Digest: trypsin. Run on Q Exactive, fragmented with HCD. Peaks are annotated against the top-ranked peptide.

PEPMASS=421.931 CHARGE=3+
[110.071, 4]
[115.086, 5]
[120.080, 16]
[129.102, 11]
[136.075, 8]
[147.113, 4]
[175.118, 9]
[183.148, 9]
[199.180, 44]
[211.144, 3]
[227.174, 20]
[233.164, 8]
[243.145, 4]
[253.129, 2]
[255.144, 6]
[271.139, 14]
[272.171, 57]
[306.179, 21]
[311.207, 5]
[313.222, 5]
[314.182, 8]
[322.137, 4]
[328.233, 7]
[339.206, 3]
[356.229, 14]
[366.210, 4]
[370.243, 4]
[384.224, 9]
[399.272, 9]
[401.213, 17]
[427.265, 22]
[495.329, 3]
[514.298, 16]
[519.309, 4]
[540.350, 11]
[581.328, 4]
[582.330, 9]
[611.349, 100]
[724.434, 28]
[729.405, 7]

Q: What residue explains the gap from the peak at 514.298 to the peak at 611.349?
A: The gap amounts to 97.051; the matching residue is proline (P) at residue mass 97.053.

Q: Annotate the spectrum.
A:
m/z 175.118: y1+ +R
m/z 272.171: y2+ +P
m/z 401.213: y3+ +E
m/z 514.298: y4+ +I
m/z 611.349: y5+ +P
m/z 306.179: y5++
m/z 724.434: y6+ +L
m/z 519.309: y8++ +AK[GG]
m/z 227.174: b2+ +IL
m/z 540.350: b4+ +AK[GG]
m/z 255.144: y2-NH3+
m/z 199.180: a2+
m/z 183.148: int. LP-CO
m/z 211.144: int. LP
m/z 314.182: int. AK[GG]
m/z 328.233: int. K[GG]L-CO
m/z 356.229: int. K[GG]L
m/z 427.265: int. LAK[GG]

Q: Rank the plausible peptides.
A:
* ILAK[GG]LPIEPR, almost certain, 99%